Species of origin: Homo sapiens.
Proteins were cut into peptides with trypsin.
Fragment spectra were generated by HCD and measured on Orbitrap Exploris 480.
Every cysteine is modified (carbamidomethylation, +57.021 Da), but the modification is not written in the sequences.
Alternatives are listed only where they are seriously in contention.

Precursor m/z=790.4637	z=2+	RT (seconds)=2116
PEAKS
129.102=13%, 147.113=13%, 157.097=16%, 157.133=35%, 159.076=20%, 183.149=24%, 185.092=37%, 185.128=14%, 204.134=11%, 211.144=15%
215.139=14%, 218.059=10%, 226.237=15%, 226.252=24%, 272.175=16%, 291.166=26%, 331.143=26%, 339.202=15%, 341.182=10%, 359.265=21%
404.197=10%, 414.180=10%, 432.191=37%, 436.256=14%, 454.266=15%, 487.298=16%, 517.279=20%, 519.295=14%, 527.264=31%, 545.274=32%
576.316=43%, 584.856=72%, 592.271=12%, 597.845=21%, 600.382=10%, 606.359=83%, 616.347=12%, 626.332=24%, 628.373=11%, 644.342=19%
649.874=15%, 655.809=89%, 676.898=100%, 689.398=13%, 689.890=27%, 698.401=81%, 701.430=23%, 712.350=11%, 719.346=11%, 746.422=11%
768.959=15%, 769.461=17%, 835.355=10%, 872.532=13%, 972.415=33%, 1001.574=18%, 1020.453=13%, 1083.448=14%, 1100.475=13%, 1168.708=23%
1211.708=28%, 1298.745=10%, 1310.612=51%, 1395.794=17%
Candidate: ALPSPIEK(carb)TISKPR [fairly high]
Explained intensity: 29%
Bonds covered: 9 of 13
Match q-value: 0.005
Stretches of unproven order: A1-L2, P5-I6, S11-K12, P13-R14
Peak identities: 157.133 (a_2); 185.128 (b_2); 272.175 (y_2); 487.298 (y_4); 597.845 (y_10-17^2); 600.382 (y_5); 606.359 (y_10^2); 649.874 (y_11^2); 689.398 (y_12-18^2); 689.890 (y_12-17^2); 698.401 (y_12^2); 701.430 (y_6); 872.532 (y_7); 1001.574 (y_8); 1211.708 (y_10); 1298.745 (y_11); 1395.794 (y_12)